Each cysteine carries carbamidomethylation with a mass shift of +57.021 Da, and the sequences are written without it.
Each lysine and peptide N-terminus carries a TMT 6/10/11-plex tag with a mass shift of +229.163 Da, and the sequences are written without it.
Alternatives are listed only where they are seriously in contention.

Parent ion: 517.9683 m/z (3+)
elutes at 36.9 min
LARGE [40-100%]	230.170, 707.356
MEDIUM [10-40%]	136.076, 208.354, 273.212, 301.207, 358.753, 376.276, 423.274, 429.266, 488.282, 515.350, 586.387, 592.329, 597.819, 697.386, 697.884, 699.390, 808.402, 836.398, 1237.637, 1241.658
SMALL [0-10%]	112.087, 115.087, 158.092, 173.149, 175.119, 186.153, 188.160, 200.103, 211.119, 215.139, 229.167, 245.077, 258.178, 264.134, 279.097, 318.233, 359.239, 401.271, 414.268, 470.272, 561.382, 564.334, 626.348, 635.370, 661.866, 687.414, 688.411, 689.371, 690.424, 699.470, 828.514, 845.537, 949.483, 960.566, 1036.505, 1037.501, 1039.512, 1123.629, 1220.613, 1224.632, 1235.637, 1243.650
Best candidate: AQYDELARK - confident, 99%
PTMs: only the fixed ones
Formula: C63[13C]8H116N16[15N]2O20
Intensity explained: 67%
Bond coverage: 7 of 8
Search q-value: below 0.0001
Protein match: Keratin, type I cytoskeletal 18 (KRT18, P05783)
Residues whose order the peaks leave open: A7-R8
Ion assignments: y1+ (376.276), y4++ (358.753), y5+ (845.537), y5++ (423.274), y6+ (960.566), y7+ (1123.629), y8++ (626.348), b1+ (301.207), b2+ (429.266), b3+ (592.329), b4+ (707.356), b5+ (836.398), b6+ (949.483), y2-NH3+ (515.350), y2-NH3++ (258.178), y3-NH3+ (586.387), y4-NH3+ (699.470), y5-NH3+ (828.514), y5-H2O++ (414.268), a1+ (273.212), a2+ (401.271), a3+ (564.334), a5+ (808.402), int. DE (245.077), int. YD (279.097), int. ELAR (470.272), imm(R-NH3) (112.087), imm(Y) (136.076), cleaved tag (230.170)

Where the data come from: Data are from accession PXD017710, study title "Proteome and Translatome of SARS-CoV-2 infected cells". Derived from Homo sapiens. Sample conditions: run type: fraction series; material: cells; fraction: 3. The proteins were cleaved with trypsin. MS/MS on Q Exactive HF, fragmentation by HCD.